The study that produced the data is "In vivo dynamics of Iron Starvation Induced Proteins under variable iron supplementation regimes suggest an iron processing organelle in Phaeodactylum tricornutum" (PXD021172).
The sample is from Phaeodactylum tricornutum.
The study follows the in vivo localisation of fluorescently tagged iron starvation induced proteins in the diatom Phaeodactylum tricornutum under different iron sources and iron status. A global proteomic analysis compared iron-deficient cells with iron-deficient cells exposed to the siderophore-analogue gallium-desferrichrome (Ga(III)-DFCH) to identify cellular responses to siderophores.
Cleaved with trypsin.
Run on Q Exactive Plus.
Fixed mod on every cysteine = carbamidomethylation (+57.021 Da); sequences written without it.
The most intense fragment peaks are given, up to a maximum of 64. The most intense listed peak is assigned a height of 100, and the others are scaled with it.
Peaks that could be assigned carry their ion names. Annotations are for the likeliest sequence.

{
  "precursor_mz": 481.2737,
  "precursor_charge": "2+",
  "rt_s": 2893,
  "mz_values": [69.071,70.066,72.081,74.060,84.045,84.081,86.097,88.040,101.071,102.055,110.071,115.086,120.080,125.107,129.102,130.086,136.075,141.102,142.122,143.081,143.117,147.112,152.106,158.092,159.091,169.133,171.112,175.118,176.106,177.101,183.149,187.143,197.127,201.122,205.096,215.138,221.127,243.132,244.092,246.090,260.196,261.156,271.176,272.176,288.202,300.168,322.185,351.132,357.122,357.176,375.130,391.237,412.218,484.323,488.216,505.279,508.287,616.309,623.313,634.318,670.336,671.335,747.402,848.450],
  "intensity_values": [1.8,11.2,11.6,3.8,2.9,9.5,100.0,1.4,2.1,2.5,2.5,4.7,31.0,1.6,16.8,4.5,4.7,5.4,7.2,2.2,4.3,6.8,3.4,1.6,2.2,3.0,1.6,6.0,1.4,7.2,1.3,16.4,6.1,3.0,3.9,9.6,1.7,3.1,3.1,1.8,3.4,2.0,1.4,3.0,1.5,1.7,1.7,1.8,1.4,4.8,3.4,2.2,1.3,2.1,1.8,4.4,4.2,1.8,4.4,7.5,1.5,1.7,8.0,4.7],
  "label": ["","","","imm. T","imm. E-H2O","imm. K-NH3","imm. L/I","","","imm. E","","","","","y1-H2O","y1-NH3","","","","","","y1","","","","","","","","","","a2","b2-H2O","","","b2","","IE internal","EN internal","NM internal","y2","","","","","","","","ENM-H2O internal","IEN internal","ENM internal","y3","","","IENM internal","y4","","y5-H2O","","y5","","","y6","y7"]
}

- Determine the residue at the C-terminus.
  K = lysine.

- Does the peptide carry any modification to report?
  No.

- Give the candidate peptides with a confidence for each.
  1) LTIENMLK [near certain]

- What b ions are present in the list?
  b2.

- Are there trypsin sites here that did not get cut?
  Missed cleavages: none.